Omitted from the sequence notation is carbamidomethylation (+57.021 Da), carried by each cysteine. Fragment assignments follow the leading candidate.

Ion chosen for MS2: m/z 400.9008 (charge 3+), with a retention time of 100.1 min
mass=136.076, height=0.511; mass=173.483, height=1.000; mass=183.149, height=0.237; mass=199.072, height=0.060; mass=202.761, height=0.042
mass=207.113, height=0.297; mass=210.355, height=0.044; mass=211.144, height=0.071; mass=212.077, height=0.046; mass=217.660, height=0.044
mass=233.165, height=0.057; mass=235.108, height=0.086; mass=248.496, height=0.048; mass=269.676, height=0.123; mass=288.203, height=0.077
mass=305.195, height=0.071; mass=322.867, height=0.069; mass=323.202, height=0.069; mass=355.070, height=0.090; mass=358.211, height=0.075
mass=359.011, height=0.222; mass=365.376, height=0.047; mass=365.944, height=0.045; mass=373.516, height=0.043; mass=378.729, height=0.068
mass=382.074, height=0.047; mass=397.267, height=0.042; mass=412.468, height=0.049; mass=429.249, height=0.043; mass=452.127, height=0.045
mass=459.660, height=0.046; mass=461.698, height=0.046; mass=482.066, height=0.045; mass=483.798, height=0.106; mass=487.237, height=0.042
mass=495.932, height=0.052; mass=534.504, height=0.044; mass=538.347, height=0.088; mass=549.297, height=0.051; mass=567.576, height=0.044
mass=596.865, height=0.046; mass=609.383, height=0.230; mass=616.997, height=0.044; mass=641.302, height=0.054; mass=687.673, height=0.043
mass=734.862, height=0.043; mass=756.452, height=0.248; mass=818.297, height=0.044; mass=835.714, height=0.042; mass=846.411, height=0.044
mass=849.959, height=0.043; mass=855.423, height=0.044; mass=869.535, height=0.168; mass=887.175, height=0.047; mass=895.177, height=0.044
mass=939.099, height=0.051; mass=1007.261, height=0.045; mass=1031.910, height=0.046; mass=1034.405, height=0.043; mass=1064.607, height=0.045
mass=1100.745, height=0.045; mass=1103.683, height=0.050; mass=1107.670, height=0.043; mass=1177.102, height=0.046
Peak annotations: y2 at 288.203 | y4 at 538.347 | y4^2 at 269.676 | y5 at 609.383 | y5^2 at 305.195 | y6 at 756.452 | y6^2 at 378.729 | y7 at 869.535 | y8^2 at 483.798 | y8^3 at 322.867 | b2 at 235.108 | a2 at 207.113 | internal-PLF at 358.211 | internal-APLF at 429.249 | immonium Y at 136.076 | y8^3 13C at 323.202
Possible sequences:
  YAPLFAHLLR	0.99
Mods: none | Molecular formula: C59H89N15O12 | Theoretical neutral mass: 1199.6815 Da | Error: -0.8 ppm | Matched intensity: 39% | Cleavages seen: 6 of 9 | Measured neutral mass: 1199.681 Da | Order taken from the database: Y1-A2, H7-L8, L9-R10

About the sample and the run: Organism: Chlamydomonas reinhardtii. Recorded for this sample: material: soluble secretome of mating gametes; extract: SDS-PAGE gel slice, tryptic digest. The proteins were cleaved with trypsin. Fragmentation was carried out by HCD, with Orbitrap Fusion as the instrument.